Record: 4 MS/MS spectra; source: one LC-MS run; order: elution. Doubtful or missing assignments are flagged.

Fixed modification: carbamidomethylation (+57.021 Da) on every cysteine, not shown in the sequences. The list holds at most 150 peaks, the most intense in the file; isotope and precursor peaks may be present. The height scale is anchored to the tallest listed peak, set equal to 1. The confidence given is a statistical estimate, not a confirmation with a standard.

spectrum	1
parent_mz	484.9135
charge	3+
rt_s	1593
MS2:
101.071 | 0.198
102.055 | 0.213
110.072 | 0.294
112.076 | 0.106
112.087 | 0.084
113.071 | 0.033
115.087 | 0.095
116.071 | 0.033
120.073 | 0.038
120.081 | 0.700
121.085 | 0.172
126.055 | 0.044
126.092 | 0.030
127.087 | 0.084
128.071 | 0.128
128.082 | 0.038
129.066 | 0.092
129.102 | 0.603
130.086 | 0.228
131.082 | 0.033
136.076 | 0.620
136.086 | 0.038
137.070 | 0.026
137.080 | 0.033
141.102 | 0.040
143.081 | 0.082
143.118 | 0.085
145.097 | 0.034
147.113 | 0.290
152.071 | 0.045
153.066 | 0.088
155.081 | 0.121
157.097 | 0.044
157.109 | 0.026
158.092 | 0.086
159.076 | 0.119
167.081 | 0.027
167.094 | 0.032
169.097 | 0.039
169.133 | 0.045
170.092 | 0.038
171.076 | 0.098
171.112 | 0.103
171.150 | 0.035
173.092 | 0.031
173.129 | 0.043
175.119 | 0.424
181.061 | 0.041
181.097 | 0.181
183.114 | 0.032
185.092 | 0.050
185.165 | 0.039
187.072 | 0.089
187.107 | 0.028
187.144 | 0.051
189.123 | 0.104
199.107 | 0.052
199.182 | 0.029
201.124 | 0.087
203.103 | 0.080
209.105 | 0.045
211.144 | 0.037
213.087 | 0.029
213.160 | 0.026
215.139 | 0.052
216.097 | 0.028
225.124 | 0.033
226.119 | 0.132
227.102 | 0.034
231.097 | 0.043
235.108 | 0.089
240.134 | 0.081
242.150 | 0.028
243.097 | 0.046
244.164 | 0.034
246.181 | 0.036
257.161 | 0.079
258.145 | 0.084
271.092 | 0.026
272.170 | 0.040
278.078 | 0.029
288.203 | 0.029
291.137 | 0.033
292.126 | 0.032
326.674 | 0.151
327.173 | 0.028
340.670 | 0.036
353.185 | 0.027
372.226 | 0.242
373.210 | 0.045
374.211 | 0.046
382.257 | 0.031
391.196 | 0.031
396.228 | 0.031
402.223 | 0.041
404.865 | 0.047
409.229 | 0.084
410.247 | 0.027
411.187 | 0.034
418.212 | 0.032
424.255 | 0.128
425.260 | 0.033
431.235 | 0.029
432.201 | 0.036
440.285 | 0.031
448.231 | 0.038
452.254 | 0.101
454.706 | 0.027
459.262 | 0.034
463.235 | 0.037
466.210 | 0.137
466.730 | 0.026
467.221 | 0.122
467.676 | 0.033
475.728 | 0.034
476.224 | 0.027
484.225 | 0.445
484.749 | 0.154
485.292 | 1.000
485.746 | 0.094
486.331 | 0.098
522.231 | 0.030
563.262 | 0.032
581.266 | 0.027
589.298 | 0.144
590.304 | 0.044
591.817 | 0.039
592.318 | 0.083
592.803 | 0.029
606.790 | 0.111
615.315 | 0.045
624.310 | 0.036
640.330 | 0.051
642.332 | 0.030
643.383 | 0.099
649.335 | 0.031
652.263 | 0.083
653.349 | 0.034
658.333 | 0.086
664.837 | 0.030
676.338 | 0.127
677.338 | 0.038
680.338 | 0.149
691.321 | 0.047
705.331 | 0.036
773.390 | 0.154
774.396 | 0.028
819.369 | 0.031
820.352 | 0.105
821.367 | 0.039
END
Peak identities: 175.12 (y_1+ +R), 431.24 (y_3+ +QQ), 589.30 (y_5+ +GT), 676.34 (y_6+ +S), 773.39 (y_7+ +P), 591.82 (y_11++), 649.34 (y_12++ +D), 271.09 (b_2+ +(+26.02)-ED), 581.27 (b_5+ +GRP), 291.14 (b_5++), 680.34 (b_6+ +V), 340.67 (b_6++), 157.11 (y_1-H2O+), 158.09 (y_1-NH3+), 658.33 (y_6-H2O+), 640.33 (y_12-H2O++), 466.21 (b_4-H2O+), 563.26 (b_5-H2O+), 128.07 (a_1+), 243.10 (a_2+), 101.07 (immonium Q), 102.06 (immonium E), 112.09 (immonium R-NH3), 590.30 (y_5+ isotope), 677.34 (y_6+ isotope), 774.40 (y_7+ isotope)
Proposed peptide: (+26.02)-EDGRPVPSGTQQR
P(correct): 85%
Mods: an acetaldehyde adduct on the N-terminus
Theoretical neutral mass: 1451.7117 Da
Cleavages seen: 8 of 12
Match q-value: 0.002
Order not shown by the fragments: G3-P5, G9-T10

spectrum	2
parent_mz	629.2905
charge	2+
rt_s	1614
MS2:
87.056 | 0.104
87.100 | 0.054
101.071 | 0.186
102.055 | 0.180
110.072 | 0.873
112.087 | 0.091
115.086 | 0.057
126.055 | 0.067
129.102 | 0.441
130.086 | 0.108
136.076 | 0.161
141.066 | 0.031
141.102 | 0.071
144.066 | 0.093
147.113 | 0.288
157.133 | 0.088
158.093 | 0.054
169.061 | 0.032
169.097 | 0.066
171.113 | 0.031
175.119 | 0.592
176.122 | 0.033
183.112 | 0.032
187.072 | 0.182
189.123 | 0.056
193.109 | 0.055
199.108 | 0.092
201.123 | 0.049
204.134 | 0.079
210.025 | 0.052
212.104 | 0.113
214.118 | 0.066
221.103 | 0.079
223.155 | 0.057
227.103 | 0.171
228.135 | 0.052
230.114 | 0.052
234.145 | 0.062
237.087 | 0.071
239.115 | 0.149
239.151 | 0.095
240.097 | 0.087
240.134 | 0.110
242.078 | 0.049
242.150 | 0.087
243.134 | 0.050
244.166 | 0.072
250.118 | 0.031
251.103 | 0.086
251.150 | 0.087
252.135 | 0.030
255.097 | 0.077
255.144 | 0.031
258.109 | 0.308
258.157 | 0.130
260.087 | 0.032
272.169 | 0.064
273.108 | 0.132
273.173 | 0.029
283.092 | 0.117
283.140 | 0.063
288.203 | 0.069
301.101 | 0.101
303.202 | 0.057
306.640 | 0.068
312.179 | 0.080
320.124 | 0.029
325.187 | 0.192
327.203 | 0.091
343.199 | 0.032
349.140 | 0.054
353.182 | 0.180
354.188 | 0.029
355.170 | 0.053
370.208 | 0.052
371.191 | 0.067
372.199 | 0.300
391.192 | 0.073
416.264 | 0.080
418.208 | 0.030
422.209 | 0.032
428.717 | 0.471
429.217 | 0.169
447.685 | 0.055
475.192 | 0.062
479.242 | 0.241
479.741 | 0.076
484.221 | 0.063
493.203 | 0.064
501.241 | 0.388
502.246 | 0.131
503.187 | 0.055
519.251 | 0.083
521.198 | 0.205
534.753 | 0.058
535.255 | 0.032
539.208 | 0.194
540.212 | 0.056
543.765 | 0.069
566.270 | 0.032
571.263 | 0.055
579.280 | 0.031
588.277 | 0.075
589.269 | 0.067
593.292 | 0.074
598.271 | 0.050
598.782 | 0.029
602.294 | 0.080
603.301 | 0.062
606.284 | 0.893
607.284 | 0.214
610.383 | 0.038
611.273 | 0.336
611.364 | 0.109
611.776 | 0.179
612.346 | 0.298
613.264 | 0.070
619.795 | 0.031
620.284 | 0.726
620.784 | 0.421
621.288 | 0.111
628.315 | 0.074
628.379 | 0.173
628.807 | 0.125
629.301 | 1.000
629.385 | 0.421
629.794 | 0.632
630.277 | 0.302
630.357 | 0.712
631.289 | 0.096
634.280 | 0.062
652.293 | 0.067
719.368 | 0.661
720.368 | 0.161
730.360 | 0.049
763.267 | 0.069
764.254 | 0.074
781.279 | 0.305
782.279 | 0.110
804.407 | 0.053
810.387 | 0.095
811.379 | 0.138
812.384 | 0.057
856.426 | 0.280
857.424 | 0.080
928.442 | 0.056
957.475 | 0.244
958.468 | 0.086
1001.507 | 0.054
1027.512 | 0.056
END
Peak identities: 175.12 (y_1+ +R), 391.19 (y_3+ +SE), 519.25 (y_4+ +Q), 606.28 (y_5+ +S), 719.37 (y_6+ +L), 856.43 (y_7+ +H), 428.72 (y_7++), 957.48 (y_8+ +T), 479.24 (y_8++), 543.77 (y_9++ +E), 301.10 (b_2+ +(+42.01)-EE), 539.21 (b_4+ +TH), 652.29 (b_5+ +L), 158.09 (y_1-NH3+), 501.24 (y_4-H2O+), 588.28 (y_5-H2O+), 534.75 (y_9-H2O++), 283.09 (b_2-H2O+), 521.20 (b_4-H2O+), 634.28 (b_5-H2O+), 144.07 (a_1+), 273.11 (a_2+), 620.28 (precursor-H2O++), 183.11 (int(LS-H2O)), 201.12 (int(LS)), 221.10 (int(TH-H2O)), 223.16 (int(HL-CO)), 239.12 (int(TH)), 251.15 (int(HL)), 101.07 (immonium Q), 102.06 (immonium E), 110.07 (immonium H), 112.09 (immonium R-NH3), 176.12 (y_1+ isotope), 429.22 (y_7++ isotope), 479.74 (y_8++ isotope), 502.25 (y_4-H2O+ isotope), 535.26 (y_9-H2O++ isotope), 540.21 (b_4+ isotope), 607.28 (y_5+ isotope), 620.78 (precursor-H2O++ isotope), 621.29 (precursor-H2O++ 2nd isotope), 720.37 (y_6+ isotope), 857.42 (y_7+ isotope)
Proposed peptide: (+42.01)-EETHLSQSER
P(correct): 80%

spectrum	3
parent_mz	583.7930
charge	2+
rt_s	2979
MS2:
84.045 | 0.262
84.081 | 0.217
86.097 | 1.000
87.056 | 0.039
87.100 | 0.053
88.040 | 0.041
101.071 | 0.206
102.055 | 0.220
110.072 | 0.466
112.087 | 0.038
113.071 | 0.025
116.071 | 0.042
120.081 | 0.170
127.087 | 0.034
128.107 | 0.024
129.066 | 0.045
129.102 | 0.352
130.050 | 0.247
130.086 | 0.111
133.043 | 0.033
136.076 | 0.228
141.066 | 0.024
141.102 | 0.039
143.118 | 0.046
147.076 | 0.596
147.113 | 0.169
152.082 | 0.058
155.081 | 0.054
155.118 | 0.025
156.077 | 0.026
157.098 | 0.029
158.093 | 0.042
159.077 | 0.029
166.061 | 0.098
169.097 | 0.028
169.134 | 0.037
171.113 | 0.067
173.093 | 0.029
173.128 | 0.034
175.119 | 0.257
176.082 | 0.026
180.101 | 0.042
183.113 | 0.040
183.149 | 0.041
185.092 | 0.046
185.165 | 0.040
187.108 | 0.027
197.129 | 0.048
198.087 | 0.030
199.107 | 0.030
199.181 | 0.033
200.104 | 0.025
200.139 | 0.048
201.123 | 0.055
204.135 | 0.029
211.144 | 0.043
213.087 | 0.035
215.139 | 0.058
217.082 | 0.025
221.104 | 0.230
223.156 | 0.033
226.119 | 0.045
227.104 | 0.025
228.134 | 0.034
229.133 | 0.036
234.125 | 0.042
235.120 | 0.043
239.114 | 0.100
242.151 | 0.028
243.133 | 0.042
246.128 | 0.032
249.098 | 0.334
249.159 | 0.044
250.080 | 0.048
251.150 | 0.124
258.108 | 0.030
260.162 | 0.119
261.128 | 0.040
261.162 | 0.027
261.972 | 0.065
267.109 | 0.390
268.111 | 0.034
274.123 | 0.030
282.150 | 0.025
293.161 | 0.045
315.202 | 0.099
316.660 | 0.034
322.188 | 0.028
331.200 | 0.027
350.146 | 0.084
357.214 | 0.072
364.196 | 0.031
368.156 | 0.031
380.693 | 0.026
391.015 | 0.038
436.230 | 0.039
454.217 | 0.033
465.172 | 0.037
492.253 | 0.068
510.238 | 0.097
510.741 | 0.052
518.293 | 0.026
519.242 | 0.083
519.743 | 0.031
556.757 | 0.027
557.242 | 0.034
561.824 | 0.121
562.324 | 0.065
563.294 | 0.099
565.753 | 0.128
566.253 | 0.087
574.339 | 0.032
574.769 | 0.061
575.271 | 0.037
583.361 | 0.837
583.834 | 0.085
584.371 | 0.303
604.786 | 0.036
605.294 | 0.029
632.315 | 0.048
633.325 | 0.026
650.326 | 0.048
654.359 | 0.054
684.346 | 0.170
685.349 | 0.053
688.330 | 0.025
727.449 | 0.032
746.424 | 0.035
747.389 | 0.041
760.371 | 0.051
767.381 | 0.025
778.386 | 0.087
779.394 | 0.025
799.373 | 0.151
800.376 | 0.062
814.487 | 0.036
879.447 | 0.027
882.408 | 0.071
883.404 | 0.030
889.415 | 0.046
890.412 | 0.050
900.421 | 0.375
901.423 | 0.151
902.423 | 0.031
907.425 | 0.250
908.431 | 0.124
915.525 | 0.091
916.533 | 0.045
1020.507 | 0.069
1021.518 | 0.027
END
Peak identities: 147.08 (y_1+ +Q), 260.16 (y_2+ +L), 293.16 (b_2+ +(+42.01)-HL), 364.20 (b_3+ +A), 492.25 (b_4+ +Q), 563.29 (b_5+ +A), 282.15 (b_5++), 650.33 (b_6+ +S), 778.39 (b_7+ +Q), 907.43 (b_8+ +E), 454.22 (b_8++), 1020.51 (b_9+ +L), 129.07 (y_1-H2O+), 130.05 (y_1-NH3+), 242.15 (y_2-H2O+), 243.13 (y_2-NH3+), 632.32 (b_6-H2O+), 316.66 (b_6-H2O++), 760.37 (b_7-H2O+), 380.69 (b_7-H2O++), 889.42 (b_8-H2O+), 890.41 (b_8-NH3+), 152.08 (a_1+), 84.05 (immonium E-H2O), 86.10 (immonium L/I), 101.07 (immonium Q), 102.06 (immonium E), 110.07 (immonium H), 87.10 (immonium L/I isotope), 779.39 (b_7+ isotope), 908.43 (b_8+ isotope), 1021.52 (b_9+ isotope)
Proposed peptide: (+42.01)-HLAQASQELQ
P(correct): 40%

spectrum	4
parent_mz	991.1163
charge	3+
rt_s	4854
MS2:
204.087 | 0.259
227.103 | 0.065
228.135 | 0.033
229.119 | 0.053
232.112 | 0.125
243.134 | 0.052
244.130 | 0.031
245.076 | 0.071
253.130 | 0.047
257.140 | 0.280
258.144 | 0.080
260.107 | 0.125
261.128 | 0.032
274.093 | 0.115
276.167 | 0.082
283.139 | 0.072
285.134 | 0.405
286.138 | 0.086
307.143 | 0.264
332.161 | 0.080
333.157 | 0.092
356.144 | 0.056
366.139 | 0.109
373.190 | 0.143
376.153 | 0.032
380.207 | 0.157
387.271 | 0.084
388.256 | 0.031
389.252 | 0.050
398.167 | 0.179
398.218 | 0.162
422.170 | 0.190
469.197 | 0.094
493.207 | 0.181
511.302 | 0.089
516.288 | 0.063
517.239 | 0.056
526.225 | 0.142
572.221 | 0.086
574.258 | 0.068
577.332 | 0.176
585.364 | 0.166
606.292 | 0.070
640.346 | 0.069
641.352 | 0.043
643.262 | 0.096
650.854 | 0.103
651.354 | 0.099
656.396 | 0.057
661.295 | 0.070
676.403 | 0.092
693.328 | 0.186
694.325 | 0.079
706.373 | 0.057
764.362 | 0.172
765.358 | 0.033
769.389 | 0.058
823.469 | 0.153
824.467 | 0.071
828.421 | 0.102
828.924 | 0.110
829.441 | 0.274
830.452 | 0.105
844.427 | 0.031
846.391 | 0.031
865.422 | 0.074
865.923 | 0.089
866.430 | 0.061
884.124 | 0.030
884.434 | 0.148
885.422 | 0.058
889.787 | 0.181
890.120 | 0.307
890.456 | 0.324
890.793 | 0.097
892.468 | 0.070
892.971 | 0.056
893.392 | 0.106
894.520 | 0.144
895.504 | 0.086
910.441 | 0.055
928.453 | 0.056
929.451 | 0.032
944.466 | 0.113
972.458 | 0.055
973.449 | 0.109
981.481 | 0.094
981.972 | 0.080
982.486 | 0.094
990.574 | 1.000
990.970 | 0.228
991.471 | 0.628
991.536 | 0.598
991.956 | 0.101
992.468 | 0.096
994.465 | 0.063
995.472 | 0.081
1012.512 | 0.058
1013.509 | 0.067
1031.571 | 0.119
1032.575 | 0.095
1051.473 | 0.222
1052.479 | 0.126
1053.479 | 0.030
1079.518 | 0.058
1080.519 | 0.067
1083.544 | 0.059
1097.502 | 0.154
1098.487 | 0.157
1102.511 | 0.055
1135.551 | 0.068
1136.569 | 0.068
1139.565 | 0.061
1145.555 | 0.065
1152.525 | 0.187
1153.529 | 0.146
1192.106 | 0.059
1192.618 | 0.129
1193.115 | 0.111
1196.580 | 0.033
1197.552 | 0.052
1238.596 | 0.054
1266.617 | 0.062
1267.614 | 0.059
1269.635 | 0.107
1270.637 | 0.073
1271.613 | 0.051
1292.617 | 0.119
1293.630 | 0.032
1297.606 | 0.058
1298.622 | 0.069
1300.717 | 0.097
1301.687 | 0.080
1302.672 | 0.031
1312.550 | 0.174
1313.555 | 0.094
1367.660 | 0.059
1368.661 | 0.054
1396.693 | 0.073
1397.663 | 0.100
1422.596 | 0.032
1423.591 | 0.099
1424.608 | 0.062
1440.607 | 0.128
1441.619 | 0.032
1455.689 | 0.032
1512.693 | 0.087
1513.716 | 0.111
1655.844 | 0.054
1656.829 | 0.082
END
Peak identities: 307.14 (y_2+ +CK), 422.17 (y_3+ +D), 493.21 (y_4+ +A), 606.29 (y_5+ +L), 693.33 (y_6+ +S), 764.36 (y_7+ +A), 1051.47 (y_10+ +GTE), 1152.53 (y_11+ +T), 1312.55 (y_12+ +C), 1440.61 (y_13+ +Q), 332.16 (b_3+ +(+42.01)-AAF), 517.24 (b_5+ +GQ), 574.26 (b_6+ +G), 661.30 (b_7+ +S), 928.45 (b_10+ +GPI), 1422.60 (y_13-H2O+), 1423.59 (y_13-NH3+), 910.44 (b_10-H2O+), 333.16 (int(FGQ)), 376.15 (int(M(+15.99)LD)), 694.33 (y_6+ isotope), 765.36 (y_7+ isotope), 929.45 (b_10+ isotope), 1052.48 (y_10+ isotope), 1053.48 (y_10+ 2nd isotope), 1153.53 (y_11+ isotope), 1313.56 (y_12+ isotope), 1441.62 (y_13+ isotope)
Proposed peptide: (+42.01)-AAFGQGSGPIM(+15.99)LDEVQCTGTEASLADCK
P(correct): 80%

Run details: Sample organism: Homo sapiens. Peptides were generated by digestion with trypsin. Acquisition: HCD on Q Exactive Plus.